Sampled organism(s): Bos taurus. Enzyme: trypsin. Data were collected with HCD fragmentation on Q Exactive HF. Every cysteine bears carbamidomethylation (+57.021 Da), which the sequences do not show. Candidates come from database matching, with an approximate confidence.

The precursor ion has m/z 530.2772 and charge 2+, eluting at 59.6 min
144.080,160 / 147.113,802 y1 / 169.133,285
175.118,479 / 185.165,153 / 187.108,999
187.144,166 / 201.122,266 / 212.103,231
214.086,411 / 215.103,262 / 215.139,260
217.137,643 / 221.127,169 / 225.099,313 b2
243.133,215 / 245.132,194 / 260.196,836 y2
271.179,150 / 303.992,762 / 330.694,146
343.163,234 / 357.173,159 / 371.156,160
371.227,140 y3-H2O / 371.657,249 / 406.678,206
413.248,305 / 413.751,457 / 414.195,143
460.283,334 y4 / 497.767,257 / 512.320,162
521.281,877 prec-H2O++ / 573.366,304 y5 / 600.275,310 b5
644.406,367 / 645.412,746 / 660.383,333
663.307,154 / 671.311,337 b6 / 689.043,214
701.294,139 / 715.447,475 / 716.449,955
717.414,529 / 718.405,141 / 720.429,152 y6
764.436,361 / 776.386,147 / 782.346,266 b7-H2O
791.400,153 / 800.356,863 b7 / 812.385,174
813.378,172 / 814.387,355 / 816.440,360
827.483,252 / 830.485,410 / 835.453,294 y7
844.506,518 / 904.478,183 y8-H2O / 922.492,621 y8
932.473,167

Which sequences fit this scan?
1) HSDFLAELK | 99%
Likely interfering peptide: DVQAALTLAR/2 at m/z 529.30, with y1 175.118, b2 215.103, b3 343.163, b4 414.195, y6 644.406, y7 715.447